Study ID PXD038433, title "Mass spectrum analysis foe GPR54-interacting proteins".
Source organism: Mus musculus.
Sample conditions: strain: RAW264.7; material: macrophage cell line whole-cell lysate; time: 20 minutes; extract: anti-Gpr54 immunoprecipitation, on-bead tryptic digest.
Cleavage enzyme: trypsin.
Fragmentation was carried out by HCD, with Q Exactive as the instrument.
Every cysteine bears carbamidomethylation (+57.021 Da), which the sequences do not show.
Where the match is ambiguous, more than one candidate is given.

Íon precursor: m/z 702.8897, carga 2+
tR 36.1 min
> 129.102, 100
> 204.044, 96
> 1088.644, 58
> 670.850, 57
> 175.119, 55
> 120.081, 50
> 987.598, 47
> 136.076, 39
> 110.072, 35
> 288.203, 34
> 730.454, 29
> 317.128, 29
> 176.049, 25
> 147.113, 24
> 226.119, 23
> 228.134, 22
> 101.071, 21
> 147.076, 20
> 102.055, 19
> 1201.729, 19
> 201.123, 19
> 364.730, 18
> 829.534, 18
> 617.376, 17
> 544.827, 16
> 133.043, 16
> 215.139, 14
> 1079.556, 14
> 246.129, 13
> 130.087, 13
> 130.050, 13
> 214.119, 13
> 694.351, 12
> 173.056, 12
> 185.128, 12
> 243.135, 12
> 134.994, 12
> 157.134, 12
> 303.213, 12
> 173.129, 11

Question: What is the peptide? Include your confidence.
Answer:
1. [Carbamyl]-CITGTVLNISKR | highly likely, 90%

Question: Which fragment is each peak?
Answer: 204.044 (b1) | 1088.644 (y10) | 175.119 (y1) | 987.598 (y9) | 730.454 (y6) | 317.128 (b2) | 176.049 (a1) | 1201.729 (y11) | 829.534 (y7) | 617.376 (y5) | 544.827 (y10 2+) | 133.043 (imm. C(cam)) | 303.213 (y2)

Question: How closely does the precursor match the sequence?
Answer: The error is +6.7 ppm relative to the theoretical m/z of 702.8850.

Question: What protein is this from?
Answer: Ribosomal L1 domain-containing protein 1 (Rsl1d1, Q8BVY0), residues 196 to 207.